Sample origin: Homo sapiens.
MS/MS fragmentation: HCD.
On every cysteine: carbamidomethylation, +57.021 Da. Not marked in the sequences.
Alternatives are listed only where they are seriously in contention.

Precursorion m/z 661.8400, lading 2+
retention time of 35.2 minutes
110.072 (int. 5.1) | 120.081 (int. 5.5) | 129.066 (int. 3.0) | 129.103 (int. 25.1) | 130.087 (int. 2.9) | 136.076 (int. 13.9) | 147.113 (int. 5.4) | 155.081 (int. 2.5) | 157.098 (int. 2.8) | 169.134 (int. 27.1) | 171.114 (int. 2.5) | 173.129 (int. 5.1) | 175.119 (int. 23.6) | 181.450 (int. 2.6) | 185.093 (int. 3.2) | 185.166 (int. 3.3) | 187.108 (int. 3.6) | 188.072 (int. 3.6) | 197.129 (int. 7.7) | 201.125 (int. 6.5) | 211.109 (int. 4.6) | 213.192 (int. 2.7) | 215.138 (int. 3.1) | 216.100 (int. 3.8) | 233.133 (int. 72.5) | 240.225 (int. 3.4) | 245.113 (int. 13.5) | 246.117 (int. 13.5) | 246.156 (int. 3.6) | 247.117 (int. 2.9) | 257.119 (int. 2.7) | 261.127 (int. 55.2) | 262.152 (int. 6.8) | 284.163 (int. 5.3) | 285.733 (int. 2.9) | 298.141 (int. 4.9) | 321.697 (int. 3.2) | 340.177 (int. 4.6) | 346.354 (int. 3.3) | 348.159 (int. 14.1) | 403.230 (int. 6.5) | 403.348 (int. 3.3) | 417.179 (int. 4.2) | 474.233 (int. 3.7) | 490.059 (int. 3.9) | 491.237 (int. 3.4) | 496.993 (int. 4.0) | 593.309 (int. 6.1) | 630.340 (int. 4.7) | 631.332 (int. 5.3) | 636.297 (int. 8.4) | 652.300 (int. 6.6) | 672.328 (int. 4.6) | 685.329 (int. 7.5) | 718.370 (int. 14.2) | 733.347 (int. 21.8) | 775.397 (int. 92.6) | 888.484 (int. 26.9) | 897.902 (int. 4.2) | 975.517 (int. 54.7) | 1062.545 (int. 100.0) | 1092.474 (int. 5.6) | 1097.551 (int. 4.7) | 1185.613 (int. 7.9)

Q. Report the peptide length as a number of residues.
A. Length: 12 residues.

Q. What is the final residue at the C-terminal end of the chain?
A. Arginine, symbol R.

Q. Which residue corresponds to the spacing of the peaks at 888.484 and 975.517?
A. A residue mass of 87.032, that of serine (S), matches the observed gap of 87.033.

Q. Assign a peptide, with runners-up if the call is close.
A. M(ox)LSSLGSEVVER, near certain, 99%

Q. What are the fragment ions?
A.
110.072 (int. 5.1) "?" | 120.081 (int. 5.5) "?" | 129.066 (int. 3.0) "?" | 129.103 (int. 25.1) "?" | 130.087 (int. 2.9) "?" | 136.076 (int. 13.9) "?" | 147.113 (int. 5.4) "?" | 155.081 (int. 2.5) "?" | 157.098 (int. 2.8) "?" | 169.134 (int. 27.1) "?" | 171.114 (int. 2.5) "int. LG" | 173.129 (int. 5.1) "int. LS-CO" | 175.119 (int. 23.6) "y1+" | 181.450 (int. 2.6) "?" | 185.093 (int. 3.2) "?" | 185.166 (int. 3.3) "?" | 187.108 (int. 3.6) "?" | 188.072 (int. 3.6) "?" | 197.129 (int. 7.7) "b2-CH4SO+" | 201.125 (int. 6.5) "int. LS" | 211.109 (int. 4.6) "?" | 213.192 (int. 2.7) "?" | 215.138 (int. 3.1) "?" | 216.100 (int. 3.8) "?" | 233.133 (int. 72.5) "a2+" | 240.225 (int. 3.4) "?" | 245.113 (int. 13.5) "?" | 246.117 (int. 13.5) "?" | 246.156 (int. 3.6) "?" | 247.117 (int. 2.9) "?" | 257.119 (int. 2.7) "?" | 261.127 (int. 55.2) "b2+" | 262.152 (int. 6.8) "?" | 284.163 (int. 5.3) "b3-CH4SO+" | 285.733 (int. 2.9) "?" | 298.141 (int. 4.9) "?" | 321.697 (int. 3.2) "?" | 340.177 (int. 4.6) "?" | 346.354 (int. 3.3) "?" | 348.159 (int. 14.1) "b3+" | 403.230 (int. 6.5) "y3+" | 403.348 (int. 3.3) "?" | 417.179 (int. 4.2) "b4-H2O+" | 474.233 (int. 3.7) "?" | 490.059 (int. 3.9) "?" | 491.237 (int. 3.4) "?" | 496.993 (int. 4.0) "?" | 593.309 (int. 6.1) "?" | 630.340 (int. 4.7) "?" | 631.332 (int. 5.3) "?" | 636.297 (int. 8.4) "?" | 652.300 (int. 6.6) "?" | 672.328 (int. 4.6) "?" | 685.329 (int. 7.5) "?" | 718.370 (int. 14.2) "y6+" | 733.347 (int. 21.8) "?" | 775.397 (int. 92.6) "y7+" | 888.484 (int. 26.9) "y8+" | 897.902 (int. 4.2) "?" | 975.517 (int. 54.7) "y9+" | 1062.545 (int. 100.0) "y10+" | 1092.474 (int. 5.6) "?" | 1097.551 (int. 4.7) "?" | 1185.613 (int. 7.9) "?"

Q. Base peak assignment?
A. m/z 1062.545 is assigned as y10+, that is, the last 10 residues (SSLGSEVVER), charge 1+.